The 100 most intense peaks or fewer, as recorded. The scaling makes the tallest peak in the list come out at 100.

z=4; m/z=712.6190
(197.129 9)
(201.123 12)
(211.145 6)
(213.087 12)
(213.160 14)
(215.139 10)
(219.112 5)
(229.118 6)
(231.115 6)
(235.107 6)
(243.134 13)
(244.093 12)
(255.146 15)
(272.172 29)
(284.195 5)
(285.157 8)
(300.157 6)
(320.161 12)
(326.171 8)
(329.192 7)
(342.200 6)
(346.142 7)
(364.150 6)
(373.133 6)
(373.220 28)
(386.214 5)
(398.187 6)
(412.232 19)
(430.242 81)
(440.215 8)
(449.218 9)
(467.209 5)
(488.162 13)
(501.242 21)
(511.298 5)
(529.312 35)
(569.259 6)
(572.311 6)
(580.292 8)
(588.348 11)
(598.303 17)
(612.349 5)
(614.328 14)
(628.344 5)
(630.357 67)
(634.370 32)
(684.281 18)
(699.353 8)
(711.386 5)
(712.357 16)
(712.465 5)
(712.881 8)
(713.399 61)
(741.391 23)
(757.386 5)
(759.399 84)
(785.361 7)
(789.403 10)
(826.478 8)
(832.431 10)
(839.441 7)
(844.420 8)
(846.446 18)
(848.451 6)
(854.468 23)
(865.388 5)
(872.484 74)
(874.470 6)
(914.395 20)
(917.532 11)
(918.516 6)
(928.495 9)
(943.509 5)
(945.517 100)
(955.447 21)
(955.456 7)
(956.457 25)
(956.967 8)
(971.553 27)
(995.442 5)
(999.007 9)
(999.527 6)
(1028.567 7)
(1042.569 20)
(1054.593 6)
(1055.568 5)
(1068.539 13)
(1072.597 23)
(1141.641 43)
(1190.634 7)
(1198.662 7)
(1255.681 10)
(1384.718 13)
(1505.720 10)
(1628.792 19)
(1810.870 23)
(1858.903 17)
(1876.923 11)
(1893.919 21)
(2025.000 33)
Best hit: LGNLVHPDVPVGGEEDFTVLETVGTPR
Posterior probability: 99%
Modified residues: none
Molecular formula: C126H199N33O42
Calculated mass: 2846.4450 Da
Cleavages seen: 20 of 26
Protein: Serine--tRNA ligase (serS, A0ABY3Z2B6)
Residues: 89-115
Organism: Streptomyces rimosus
Peak labels: int VP (197.129), int TV (201.123), int PD (213.087), int LV (213.160), int LE-CO (215.139), int LE (243.134), int GGE (244.093), y2-NH3 (255.146), y2 (272.172), b3 (285.157), int VLE (342.200), int DFT-H2O (346.142), int DFT (364.150), int GGEE (373.133), y3 (373.220), y4-H2O (412.232), y4 (430.242), int PVGGE (440.215), int VHPD (449.218), y5-H2O (511.298), y5 (529.312), int PVGGEE (569.259), y6-H2O (612.349), b13++ (628.344), y6 (630.357), b6 (634.370), y7-H2O (741.391), b15++ (757.386), y7 (759.399), b8 (846.446), y8-H2O (854.468), y8 (872.484), b9-NH3 (928.495), b9 (945.517), y9 (971.553), b10 (1042.569), y10-H2O (1054.593), y10-NH3 (1055.568), y10 (1072.597), b11 (1141.641), b12 (1198.662), b13 (1255.681), b14 (1384.718), b16 (1628.792), b18-H2O (1858.903), b18 (1876.923)

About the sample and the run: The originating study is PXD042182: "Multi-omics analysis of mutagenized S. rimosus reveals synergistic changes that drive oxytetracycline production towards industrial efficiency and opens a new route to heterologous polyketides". In terms of species, the sample is from Streptomyces rimosus subsp. rimosus. Recorded for this sample: material: cells. The peptides result from digestion with trypsin. Acquired on Q Exactive HF. Processing: isotope clusters collapsed and converted to charge 1; other peaks left as measured.